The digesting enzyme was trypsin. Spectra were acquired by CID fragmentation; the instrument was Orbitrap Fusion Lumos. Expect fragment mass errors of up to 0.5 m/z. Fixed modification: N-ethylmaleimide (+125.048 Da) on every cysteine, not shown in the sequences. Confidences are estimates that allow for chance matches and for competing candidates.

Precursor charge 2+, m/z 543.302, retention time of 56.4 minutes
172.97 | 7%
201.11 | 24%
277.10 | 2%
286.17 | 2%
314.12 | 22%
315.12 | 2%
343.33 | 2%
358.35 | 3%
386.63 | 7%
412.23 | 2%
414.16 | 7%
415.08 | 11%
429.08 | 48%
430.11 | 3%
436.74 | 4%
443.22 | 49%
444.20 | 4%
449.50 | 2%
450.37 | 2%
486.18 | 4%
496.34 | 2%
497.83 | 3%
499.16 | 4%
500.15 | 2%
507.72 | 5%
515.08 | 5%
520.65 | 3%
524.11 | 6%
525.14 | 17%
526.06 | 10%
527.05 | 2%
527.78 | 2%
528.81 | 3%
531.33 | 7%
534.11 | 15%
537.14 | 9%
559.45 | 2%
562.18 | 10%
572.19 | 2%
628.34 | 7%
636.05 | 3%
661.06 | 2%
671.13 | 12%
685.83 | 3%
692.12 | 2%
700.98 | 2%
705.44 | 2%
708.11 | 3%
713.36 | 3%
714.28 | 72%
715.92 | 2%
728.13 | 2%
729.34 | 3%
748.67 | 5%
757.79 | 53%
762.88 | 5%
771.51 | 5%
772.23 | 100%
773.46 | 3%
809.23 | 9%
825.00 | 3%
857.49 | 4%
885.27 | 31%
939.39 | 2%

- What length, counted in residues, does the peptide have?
  Number of residues: 10.

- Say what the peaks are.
  415.08: y4, 562.18: y5, 772.23: y7, 885.27: y8, 443.22: y8++, 201.11: b2, 314.12: b3, 524.11: b5, 671.13: b6, 728.13: b7, 939.39: b9, 172.97: a2, 534.11: precursor-H2O++

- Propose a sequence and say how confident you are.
  1) AELPIFGPNK | 0.99

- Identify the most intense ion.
  The annotation at m/z 772.23 is y7, which stands for the last 7 residues (PIFGPNK), charge 1+.